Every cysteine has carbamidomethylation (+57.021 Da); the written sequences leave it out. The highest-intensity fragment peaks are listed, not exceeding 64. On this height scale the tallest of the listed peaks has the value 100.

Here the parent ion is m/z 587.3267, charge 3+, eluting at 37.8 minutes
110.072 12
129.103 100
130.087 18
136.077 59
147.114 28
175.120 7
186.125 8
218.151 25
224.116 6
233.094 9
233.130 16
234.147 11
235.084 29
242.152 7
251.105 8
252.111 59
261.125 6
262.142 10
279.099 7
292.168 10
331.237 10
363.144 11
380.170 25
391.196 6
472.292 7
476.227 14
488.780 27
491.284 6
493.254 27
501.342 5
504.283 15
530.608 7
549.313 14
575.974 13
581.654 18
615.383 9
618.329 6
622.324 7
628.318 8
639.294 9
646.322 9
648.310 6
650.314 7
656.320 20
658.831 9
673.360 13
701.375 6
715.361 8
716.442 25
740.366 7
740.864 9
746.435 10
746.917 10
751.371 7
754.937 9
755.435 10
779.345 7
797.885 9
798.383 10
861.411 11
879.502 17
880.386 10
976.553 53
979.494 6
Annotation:
147.114,y1
218.151,y2
331.237,y3
501.342,y5
615.383,y6
716.442,y7
879.502,y8
976.553,y9
488.780,y9++
754.937,y13++
549.313,y14+++
252.111,b2
380.170,b3
493.254,b4
656.320,b5
658.831,b11++
129.103,y1-H2O
130.087,y1-NH3
235.084,b2-NH3
363.144,b3-NH3
476.227,b4-NH3
639.294,b5-NH3
650.314,b11-NH3++
224.116,a2
581.654,precursor-NH3+++
233.130,PY-CO internal
242.152,QL internal
261.125,PY internal
292.168,YK internal
646.322,PYTNGI internal
110.072,imm. H
136.077,imm. Y
755.435,y13++ isotope
Ranking:
1) NHQLYKPYTNGIIAK (0.99)
Modifications: none
Mass error: +9.4 ppm
Share of listed intensity explained: 73%
Organism: Homo sapiens
Residues the ladder does not order: none

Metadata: Material from Homo sapiens was analysed. Enzyme used for proteolysis: trypsin. Note that fragmentation was by HCD.